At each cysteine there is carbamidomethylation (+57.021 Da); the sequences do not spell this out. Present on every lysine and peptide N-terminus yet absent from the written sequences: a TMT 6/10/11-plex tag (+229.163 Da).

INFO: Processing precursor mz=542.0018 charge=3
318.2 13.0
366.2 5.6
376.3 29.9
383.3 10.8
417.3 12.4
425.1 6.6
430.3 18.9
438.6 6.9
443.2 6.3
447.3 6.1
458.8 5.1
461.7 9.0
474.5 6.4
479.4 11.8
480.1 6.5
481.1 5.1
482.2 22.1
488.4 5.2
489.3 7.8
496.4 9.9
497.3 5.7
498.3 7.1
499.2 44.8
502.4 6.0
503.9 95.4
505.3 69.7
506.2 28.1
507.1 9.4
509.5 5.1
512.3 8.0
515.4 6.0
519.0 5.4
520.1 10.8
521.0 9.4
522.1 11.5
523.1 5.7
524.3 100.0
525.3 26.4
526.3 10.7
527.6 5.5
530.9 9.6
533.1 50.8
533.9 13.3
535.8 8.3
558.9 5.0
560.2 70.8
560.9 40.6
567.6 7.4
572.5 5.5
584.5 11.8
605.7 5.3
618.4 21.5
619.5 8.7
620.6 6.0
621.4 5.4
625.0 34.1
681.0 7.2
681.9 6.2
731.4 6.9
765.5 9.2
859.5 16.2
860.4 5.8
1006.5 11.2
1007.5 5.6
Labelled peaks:
- 376.3: y1
- 505.3: y2
- 618.4: y3
- 765.5: y4
- 383.3: y4^2
- 447.3: y5^2
- 584.5: b4
- 731.4: b5
- 366.2: b5^2
- 859.5: b6
- 430.3: b6^2
- 1006.5: b7
- 503.9: b7^2
- 560.2: b8^2
- 625.0: b9^2
- 506.2: y2 isotope
- 619.5: y3 isotope
- 860.4: b6 isotope
- 1007.5: b7 isotope
Proposed peptides:
  LAAVFQFIEK [high, 99%]
Elemental formula: C73[13C]8H128N14[15N]2O18; Calculated mass: 1622.9802 Da; Error: +2.1 ppm; Bond coverage: 6 of 9; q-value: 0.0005; Organism: Homo sapiens; Observed mass: 1622.984 Da

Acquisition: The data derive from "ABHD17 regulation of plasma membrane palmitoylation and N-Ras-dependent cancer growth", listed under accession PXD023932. Biological source: Homo sapiens. The study characterises ABD957, a selective covalent inhibitor of ABHD17 depalmitoylases, and its effects on N-Ras and proteome-wide protein palmitoylation in NRAS-mutant acute myeloid leukemia cells. OCI-AML3 cells were treated with inhibitors (for example ABD957 or Palmostatin M) and metabolically labelled in situ with the alkyne fatty acid probe 17-ODYA. Labelled proteins were then enriched and quantified by LC-MS. Recorded for this sample: strain: OCI-AML3; material: cells. The proteins had been digested by trypsin. MS2 fragmentation method: CID. The fragment scans are low resolution (about ±0.5 m/z).